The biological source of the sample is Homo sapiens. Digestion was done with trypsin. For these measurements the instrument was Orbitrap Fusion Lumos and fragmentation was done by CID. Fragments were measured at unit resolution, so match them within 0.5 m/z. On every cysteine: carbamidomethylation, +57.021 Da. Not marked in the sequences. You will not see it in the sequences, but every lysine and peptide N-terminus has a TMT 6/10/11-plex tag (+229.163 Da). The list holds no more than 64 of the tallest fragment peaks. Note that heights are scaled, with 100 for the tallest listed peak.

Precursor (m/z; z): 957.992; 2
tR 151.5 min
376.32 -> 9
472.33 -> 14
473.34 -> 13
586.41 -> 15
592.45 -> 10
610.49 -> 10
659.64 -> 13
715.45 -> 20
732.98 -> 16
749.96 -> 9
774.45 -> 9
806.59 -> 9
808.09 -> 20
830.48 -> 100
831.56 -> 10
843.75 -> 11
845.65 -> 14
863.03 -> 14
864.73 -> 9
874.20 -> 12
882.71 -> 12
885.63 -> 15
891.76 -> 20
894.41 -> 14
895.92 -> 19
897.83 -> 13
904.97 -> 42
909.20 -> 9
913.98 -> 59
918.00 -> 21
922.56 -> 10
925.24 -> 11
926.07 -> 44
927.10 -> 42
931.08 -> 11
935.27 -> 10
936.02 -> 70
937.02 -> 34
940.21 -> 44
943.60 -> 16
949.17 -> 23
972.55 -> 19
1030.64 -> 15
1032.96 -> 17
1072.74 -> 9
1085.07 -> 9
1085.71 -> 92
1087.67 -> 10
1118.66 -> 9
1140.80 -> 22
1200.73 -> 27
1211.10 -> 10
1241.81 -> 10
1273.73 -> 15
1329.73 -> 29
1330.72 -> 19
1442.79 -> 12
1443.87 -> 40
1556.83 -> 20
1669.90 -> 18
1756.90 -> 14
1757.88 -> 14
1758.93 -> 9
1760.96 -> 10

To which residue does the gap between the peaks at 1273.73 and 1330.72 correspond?
A difference of 56.99 is observed; it matches glycine (G), residue mass 57.02.

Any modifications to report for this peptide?
No, there is none to report.

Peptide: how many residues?
15 residues long.

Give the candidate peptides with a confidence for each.
ENLEDISGWGLPEAR - confident

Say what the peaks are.
* 830.48 = b5
* 1085.71 = y10
* 1443.87 = b11
* 1329.73 = y12
* 1200.73 = y11
* 949.17 = precursor-H2O(2+)
* 715.45 = b4
* 1556.83 = y14
* 972.55 = y9
* 1330.72 = b10
* 1669.90 = b13
* 943.60 = b6
* 1030.64 = b7
* 1273.73 = b9
* 586.41 = b3
* 885.63 = y8
* 472.33 = y4
* 473.34 = b2
* 1442.79 = y13
* 831.56 = b5 M+1
* 1087.67 = b8

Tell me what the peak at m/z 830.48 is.
Peak m/z 830.48 -> b5: the first 5 residues (ENLED), charge 1+.

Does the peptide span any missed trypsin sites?
No, none.

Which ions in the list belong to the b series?
b2, b3, b4, b5, b6, b7, b8, b9, b10, b11 and b13.